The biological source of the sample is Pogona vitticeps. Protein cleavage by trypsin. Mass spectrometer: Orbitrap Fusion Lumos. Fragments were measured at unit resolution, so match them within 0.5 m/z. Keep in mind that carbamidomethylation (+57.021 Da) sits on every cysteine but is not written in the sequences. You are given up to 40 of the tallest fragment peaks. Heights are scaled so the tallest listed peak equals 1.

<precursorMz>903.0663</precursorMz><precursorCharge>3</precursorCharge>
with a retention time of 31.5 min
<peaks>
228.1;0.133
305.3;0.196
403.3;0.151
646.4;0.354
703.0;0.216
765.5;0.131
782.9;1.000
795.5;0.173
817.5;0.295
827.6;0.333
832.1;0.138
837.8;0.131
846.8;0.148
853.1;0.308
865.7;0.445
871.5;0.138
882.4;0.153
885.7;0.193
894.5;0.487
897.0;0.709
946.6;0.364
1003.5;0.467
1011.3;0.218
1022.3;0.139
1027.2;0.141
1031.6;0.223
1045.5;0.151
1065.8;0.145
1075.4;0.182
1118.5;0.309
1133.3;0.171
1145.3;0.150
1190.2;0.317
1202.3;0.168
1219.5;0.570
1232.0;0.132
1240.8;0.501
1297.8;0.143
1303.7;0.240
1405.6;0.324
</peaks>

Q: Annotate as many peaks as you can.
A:
* 305.3 = y3+ +GTK
* 646.4 = y6+ +PED
* 817.5 = y8+ +GN
* 1003.5 = y10+ +GE
* 1118.5 = y11+ +D
* 1219.5 = y12+ +T
* 703.0 = y14++ +GK
* 832.1 = y16++ +EE
* 1011.3 = y19++ +KTE
* 1075.4 = y20++ +Q
* 1190.2 = y22++ +DD
* 1240.8 = y23++ +T
* 827.6 = y23+++
* 1297.8 = y24++ +N
* 865.7 = y24+++
* 228.1 = b2+ +LN
* 1045.5 = b9+
* 1303.7 = b11+ +EE
* 795.5 = b14++ +GKT
* 853.1 = b15++ +D
* 1031.6 = b19++
* 1202.3 = b22++ +PED
* 403.3 = y4-NH3+

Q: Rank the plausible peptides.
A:
- LNTDDQKTEEEGKTDGEGNPEDGTK	high

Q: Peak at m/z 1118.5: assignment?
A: m/z 1118.5: y11+, the last 11 residues (DGEGNPEDGTK), charge 1+.

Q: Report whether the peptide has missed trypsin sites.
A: 2, C-terminal to K7 and K13.